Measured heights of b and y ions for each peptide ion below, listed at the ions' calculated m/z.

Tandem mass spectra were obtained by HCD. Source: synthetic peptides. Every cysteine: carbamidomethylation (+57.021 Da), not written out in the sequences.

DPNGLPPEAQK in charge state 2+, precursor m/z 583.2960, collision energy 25
147.11 3 y1+
213.09 3 b2+
275.17 1 y2+
327.13 2 b3+
335.18 2 y6++
346.21 2 y3+
384.15 18 b4+
497.24 40 b5+
525.78 5 y10++
572.30 4 y5+
669.36 100 y6+
782.44 4 y7+
839.46 8 y8+
953.51 4 y9+

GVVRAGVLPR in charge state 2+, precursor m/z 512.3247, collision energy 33
157.10 17 b2+
175.12 44 y1+
256.17 5 b3+
272.17 27 y2+
376.74 2 b8++
384.75 5 y7++
385.26 14 y3+
412.27 16 b4+
425.27 2 b9++
434.28 9 y8++
483.30 4 b5+
484.32 4 y4+
540.33 5 b6+
541.35 39 y5+
612.38 71 y6+
639.39 43 b7+
752.48 100 b8+
849.53 15 b9+
867.55 20 y8+

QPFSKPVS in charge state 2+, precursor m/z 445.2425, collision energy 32
106.05 52 y1+
205.12 10 y2+
226.12 4 b2+
302.17 100 y3+
332.69 4 y6++
381.21 11 y7++
392.72 9 b7++
430.27 28 y4+
517.30 49 y5+
664.37 38 y6+

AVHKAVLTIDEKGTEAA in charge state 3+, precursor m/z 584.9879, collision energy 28
161.09 48 y2+
171.11 13 b2+
308.17 17 b3+
360.23 26 b7++
410.76 42 b8++
436.27 13 b4+
467.23 8 y9++
467.30 22 b9++
507.30 17 b5+
524.81 21 b10++
589.33 5 b11++
606.37 31 b6+
653.38 5 b12++
705.34 27 y7+
719.46 33 b7+
723.40 13 y14++
732.41 8 b14++
791.93 26 y15++
796.94 54 b15++
820.37 100 y8+
820.50 33 b8+
832.45 39 b16++
933.45 41 y9+
1034.50 23 y10+